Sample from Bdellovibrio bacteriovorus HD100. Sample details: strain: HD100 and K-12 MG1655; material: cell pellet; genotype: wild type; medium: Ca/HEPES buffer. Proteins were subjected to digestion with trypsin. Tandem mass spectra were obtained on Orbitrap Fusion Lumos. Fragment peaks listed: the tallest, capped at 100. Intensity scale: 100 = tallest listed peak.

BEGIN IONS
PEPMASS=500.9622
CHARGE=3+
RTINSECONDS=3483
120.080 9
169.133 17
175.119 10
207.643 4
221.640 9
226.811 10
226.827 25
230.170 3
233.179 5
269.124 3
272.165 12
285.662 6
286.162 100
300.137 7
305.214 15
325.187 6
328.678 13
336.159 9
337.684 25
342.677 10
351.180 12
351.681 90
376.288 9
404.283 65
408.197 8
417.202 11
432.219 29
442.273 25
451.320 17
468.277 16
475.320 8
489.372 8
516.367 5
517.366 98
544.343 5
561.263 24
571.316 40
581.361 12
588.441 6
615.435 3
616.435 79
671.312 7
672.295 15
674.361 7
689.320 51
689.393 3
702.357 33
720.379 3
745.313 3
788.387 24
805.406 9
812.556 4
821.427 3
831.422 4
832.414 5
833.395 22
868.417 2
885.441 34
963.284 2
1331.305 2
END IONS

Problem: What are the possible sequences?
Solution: (tmtpro)-VIVPVQEGAER - very strong

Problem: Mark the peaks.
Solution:
mz,ion
175.119,y1
305.214,tag ion
325.187,internal-PVQ
336.159,y6-H2O(2+)
376.288,a1
404.283,b1
432.219,y4
489.372,a2
517.366,b2
561.263,y5
588.441,a3
616.435,b3
671.312,y6-H2O
672.295,y6-NH3
689.320,y6
788.387,y7
812.556,b5
868.417,y8-NH3
885.441,y8

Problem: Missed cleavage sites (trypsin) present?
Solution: Zero missed sites.